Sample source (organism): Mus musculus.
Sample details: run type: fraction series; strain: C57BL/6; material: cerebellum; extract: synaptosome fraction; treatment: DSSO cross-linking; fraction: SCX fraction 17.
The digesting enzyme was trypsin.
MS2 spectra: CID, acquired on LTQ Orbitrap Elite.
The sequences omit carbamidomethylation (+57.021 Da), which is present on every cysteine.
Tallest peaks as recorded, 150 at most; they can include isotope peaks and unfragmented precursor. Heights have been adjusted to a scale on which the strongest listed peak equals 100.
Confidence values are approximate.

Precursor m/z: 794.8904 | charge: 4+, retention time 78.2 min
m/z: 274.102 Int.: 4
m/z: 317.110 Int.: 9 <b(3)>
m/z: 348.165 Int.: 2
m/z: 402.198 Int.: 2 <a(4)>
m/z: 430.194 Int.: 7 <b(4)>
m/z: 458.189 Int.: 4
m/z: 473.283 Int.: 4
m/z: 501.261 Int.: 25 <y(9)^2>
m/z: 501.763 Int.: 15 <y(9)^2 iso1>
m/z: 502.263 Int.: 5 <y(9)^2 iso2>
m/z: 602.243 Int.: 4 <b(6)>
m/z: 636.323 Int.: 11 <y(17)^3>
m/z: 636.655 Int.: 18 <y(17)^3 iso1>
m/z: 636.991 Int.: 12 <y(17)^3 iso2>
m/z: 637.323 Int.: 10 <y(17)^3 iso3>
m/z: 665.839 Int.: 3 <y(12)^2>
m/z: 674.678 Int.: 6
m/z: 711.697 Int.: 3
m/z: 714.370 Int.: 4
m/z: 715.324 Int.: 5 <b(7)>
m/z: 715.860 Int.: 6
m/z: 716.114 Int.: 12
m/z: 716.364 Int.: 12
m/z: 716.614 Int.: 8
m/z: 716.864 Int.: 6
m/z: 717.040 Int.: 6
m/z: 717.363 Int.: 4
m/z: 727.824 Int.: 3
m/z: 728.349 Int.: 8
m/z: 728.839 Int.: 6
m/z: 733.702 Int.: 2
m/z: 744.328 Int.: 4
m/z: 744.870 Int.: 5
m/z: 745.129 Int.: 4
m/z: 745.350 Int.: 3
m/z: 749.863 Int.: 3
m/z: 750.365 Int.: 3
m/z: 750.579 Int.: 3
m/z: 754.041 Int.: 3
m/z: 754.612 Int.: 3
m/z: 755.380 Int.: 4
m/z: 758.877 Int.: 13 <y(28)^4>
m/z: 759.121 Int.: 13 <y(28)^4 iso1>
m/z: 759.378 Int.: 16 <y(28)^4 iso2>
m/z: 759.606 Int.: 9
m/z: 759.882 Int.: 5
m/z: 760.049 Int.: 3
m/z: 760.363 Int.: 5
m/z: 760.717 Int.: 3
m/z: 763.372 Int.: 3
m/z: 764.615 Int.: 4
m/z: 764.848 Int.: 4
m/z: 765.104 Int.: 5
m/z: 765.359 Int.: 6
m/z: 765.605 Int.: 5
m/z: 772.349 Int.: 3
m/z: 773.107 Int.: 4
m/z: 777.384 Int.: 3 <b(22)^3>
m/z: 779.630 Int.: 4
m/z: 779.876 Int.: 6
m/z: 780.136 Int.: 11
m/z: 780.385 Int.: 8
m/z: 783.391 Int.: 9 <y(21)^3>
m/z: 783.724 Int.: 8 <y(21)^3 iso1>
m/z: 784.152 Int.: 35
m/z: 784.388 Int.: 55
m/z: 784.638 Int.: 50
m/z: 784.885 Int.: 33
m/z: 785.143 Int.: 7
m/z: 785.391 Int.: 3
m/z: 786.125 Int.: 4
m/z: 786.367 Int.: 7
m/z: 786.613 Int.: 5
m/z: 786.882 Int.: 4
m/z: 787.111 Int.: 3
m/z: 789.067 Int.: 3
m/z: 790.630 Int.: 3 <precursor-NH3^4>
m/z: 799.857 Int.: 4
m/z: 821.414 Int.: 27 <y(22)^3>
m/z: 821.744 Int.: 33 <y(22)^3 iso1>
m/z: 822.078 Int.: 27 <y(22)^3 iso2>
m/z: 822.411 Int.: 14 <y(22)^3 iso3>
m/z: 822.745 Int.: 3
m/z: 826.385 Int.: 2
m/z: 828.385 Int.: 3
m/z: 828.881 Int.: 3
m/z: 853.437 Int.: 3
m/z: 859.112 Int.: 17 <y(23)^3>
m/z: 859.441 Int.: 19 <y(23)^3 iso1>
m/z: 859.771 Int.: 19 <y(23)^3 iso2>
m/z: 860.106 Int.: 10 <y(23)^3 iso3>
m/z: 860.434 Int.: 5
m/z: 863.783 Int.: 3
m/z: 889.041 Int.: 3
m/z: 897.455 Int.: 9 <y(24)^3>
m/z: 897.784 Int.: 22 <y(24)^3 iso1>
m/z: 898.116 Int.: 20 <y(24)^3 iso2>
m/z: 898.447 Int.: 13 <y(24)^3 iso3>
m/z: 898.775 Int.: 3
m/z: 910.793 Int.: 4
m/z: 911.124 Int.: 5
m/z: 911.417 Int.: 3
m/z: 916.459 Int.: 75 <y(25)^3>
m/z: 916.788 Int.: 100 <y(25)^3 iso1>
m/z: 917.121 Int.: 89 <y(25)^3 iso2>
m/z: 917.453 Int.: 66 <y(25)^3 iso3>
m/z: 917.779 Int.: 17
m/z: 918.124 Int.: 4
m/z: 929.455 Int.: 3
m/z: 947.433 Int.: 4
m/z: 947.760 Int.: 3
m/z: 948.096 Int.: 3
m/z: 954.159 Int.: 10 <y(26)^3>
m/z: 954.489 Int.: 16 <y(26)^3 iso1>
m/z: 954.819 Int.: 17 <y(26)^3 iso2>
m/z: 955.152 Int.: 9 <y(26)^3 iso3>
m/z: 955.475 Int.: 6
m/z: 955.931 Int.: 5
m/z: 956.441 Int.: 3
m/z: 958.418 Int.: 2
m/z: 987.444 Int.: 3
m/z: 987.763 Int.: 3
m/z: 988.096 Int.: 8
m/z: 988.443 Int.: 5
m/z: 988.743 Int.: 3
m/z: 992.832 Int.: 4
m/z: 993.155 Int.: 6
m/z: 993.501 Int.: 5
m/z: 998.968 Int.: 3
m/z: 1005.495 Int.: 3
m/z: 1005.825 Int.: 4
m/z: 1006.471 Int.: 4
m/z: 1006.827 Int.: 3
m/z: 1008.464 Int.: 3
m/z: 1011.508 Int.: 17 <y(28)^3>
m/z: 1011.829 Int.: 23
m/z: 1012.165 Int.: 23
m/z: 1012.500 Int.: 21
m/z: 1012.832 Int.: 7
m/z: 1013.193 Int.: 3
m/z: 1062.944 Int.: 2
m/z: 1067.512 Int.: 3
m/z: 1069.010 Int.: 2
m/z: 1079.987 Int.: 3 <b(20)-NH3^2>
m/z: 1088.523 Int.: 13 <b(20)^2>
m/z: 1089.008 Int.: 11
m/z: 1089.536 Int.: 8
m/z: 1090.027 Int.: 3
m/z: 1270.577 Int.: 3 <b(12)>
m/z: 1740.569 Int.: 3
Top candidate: [Carbamyl]-TGDLGDINAEQLPGREHLSEPGTREGQTR, very weak
Observed mass: 3175.532 Da